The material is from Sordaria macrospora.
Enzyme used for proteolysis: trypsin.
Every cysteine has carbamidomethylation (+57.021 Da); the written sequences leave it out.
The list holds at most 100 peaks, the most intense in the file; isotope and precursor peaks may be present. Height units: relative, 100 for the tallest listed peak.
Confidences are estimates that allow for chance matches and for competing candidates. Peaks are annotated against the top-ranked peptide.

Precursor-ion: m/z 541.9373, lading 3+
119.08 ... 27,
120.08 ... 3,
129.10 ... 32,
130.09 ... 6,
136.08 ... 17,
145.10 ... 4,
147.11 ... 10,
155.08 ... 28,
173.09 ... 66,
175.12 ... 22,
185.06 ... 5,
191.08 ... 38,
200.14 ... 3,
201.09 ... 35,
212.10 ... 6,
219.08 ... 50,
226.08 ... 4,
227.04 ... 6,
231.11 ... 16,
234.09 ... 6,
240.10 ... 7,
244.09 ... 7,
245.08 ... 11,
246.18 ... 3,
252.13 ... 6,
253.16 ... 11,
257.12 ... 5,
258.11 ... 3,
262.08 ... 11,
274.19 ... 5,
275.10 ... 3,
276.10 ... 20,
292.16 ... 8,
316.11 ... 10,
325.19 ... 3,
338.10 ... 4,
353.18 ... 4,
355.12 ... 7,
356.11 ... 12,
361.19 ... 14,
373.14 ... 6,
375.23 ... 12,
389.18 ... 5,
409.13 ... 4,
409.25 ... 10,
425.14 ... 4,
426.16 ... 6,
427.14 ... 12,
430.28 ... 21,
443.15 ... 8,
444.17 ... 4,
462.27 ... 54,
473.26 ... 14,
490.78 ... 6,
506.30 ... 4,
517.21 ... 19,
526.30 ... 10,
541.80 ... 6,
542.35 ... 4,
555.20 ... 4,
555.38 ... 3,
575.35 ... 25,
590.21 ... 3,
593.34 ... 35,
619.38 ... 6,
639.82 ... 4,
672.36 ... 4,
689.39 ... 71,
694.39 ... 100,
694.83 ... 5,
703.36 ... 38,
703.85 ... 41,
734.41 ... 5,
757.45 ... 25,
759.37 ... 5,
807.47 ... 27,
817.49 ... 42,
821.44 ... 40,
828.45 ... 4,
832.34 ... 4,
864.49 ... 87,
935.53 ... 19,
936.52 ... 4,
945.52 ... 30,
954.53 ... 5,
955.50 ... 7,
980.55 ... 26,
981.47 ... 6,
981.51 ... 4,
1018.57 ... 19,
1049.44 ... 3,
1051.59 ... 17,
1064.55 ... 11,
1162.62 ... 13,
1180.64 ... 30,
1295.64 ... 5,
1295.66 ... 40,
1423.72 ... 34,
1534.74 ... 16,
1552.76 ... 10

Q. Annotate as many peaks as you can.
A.
y(1) 175.12
y(3) 375.23
y(4) 462.27
y(5) 575.35
y(6) 689.39
y(7) 817.49
y(7) 2+ 409.25
y(8) 980.55
y(8) 2+ 490.78
y(9) 1051.59
y(9) 2+ 526.30
y(10) 1180.64
y(11) 1295.66
y(12) 1423.72
y(13) 1552.76
b(2) 201.09
b(4) 444.17
y(10)-H2O 1162.62
y(11)-NH3 2+ 639.82
y(12)-H2O 2+ 703.36
y(12)-NH3 2+ 703.85
y(13)-H2O 1534.74
b(4)-H2O 426.16
b(4)-NH3 427.14
b(5)-H2O 555.20
a(2) 173.09
internal EQ-H2O 240.10
internal QD 244.09
internal DE 245.08
internal EQ 258.11
internal YK 292.16
internal DEA 316.11
internal EQD-H2O 355.12
internal EQD 373.14
imm. Y 136.08

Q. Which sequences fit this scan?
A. AEQDEAYKNLSSLR
Estimated confidence: firm
Probable second peptide in the scan: M[Oxidation]AGITYGVVR, 2+, precursor 541.79. Ions: b(2) 219.08, y(2) 274.19, b(3) 276.10, b(4) 389.18, y(4) 430.28, y(5) 593.34, y(6) 694.39, y(7) 807.47, y(8) 864.49, y(9) 935.53